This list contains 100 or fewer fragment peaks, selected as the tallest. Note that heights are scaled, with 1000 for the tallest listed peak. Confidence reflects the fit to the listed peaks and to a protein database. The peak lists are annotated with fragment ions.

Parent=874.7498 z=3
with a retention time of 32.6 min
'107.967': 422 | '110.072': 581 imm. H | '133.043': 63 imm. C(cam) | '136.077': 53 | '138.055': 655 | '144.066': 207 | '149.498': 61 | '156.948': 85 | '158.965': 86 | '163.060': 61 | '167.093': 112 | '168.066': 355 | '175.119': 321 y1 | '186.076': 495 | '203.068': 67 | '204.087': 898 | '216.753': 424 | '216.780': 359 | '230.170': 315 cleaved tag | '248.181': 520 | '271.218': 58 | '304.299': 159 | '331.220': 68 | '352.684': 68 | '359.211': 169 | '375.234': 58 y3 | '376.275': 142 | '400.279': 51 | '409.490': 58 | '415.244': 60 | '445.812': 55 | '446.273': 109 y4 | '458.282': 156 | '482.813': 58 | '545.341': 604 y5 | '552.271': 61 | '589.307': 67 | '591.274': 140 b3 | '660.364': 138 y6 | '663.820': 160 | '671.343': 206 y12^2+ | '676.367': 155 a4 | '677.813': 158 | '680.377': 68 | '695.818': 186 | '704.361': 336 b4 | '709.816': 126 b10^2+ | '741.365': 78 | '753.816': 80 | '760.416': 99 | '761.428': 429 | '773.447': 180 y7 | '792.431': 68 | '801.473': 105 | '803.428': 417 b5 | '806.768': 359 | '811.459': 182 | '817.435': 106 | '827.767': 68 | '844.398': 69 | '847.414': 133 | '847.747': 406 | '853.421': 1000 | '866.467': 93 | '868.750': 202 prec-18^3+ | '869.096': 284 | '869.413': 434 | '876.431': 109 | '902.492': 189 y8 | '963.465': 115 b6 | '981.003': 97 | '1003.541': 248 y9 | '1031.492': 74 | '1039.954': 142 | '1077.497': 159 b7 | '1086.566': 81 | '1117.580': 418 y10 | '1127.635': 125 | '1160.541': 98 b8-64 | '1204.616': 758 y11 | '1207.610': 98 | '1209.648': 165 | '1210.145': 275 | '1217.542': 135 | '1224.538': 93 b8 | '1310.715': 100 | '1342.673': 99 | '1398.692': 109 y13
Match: [TMT6plex]-NSC[Carbamidomethyl]IVC[Carbamidomethyl]NM[Oxidation]GHSNTEIDVASLR
Assignment confidence: 99%
Modifications: a TMT 6/10/11-plex tag on the N-terminus, carbamidomethylation on C3, carbamidomethylation on C6 and oxidation on M8
Error: +2.9 ppm
Backbone bonds with an ion: 17 of 20
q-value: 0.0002
Source protein: Adenosylhomocysteinase-like 2 (Ahcyl2, A0A8I6ABA9)
Location: 509-529
Protein's organism: Rattus norvegicus

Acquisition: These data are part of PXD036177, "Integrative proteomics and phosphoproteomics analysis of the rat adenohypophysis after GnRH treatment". Source species: Rattus norvegicus. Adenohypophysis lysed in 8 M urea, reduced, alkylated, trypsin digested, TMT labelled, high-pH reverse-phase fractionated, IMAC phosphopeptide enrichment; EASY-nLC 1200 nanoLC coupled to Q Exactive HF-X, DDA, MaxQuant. Sample details: material: adenohypophysis; multiplexed conditions: negative control and GnRH (gonadorelin) treated. Digestion was done with trypsin. How were the ions fragmented? By HCD.